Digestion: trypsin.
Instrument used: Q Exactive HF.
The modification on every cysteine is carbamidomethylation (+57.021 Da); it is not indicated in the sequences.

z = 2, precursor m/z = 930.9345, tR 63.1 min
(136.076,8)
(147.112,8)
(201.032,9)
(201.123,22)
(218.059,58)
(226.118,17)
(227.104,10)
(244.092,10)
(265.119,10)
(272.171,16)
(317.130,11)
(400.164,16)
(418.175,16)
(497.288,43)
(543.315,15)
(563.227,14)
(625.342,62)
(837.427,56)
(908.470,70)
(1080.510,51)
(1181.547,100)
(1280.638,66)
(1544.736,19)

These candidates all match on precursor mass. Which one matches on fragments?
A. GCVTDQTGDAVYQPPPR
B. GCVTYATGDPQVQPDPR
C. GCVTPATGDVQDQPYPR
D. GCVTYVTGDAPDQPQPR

Candidate D. Matched b and y fragment ions: 5 for A, 6 for B, 5 for C and 12 for D.

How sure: 99%
Ions assigned: 136.076 [imm. Y], 201.123 [internal VT], 218.059 [b2], 226.118 [internal QP], 244.092 [internal DQ], 265.119 [internal TY], 272.171 [y2], 317.130 [b3], 400.164 [b4-H2O], 418.175 [b4], 497.288 [y4], 563.227 [b5-H2O], 625.342 [y5], 837.427 [y7], 908.470 [y8], 1080.510 [y10], 1181.547 [y11], 1280.638 [y12], 1544.736 [y14]